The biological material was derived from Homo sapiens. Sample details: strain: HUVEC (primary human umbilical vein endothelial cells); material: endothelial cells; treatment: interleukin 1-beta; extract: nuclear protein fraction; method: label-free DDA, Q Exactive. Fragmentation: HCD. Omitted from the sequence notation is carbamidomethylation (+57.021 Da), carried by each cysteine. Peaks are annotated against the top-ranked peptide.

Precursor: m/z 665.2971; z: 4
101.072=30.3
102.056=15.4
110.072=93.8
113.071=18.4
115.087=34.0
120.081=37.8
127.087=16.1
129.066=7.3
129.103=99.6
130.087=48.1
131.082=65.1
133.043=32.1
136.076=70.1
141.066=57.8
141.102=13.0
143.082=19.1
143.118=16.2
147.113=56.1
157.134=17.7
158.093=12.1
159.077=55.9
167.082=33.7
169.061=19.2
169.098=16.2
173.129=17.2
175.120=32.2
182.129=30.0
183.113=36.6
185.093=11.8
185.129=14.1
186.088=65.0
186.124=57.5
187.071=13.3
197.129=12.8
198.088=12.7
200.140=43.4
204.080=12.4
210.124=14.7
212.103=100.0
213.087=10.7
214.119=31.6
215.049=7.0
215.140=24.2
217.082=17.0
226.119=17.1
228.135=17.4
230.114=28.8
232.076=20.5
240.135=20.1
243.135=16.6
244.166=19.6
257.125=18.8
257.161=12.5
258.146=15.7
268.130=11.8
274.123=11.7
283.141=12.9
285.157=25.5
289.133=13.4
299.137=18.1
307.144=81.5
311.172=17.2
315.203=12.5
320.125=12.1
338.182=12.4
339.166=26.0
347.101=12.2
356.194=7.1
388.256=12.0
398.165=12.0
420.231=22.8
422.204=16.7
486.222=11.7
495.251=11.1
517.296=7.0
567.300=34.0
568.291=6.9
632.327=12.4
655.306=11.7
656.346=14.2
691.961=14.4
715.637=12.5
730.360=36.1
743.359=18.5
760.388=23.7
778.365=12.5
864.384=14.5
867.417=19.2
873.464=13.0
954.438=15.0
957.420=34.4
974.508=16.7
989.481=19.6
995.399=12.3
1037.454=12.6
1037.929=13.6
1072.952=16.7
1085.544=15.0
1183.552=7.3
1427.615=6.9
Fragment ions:
y1 147.113
y2 307.144
y3 420.231
y4 567.300
y5 730.360
y6 867.417
y7 954.438
y9 1183.552
y11 1427.615
y12^2+ 778.365
y14^2+ 864.384
y16^2+ 957.420
y17^2+ 1037.454
y17^3+ 691.961
y18^2+ 1072.952
y18^3+ 715.637
b2 159.077
b3 230.114
y1-H2O 129.103
y1-NH3 130.087
y2-H2O 289.133
b2-H2O 141.066
b3-H2O 212.103
b4-H2O 283.141
b5-NH3 398.165
b20-NH3^2+ 1037.929
a2 131.082
internal AA-CO 115.087
internal AA 143.082
internal AN-CO 158.093
internal GE-H2O 169.061
internal AN 186.088
internal NV-CO 186.124
internal GE 187.071
internal AC-CO 204.080
internal NV 214.119
internal AC 232.076
internal AAN 257.125
internal LC 274.123
internal ANV 285.157
internal CGE 347.101
internal AANV 356.194
imm Q 101.072
imm E 102.056
imm H 110.072
imm F 120.081
imm C(cam) 133.043
imm Y 136.076
ID: ASAANVACGEGDKDETQSHYFLCK (high, 99%)
Mods: only the fixed ones
Backbone bonds with an ion: 16 of 23
Protein match: Complement component C1q receptor (CD93, Q9NPY3)
Protein positions: 218-241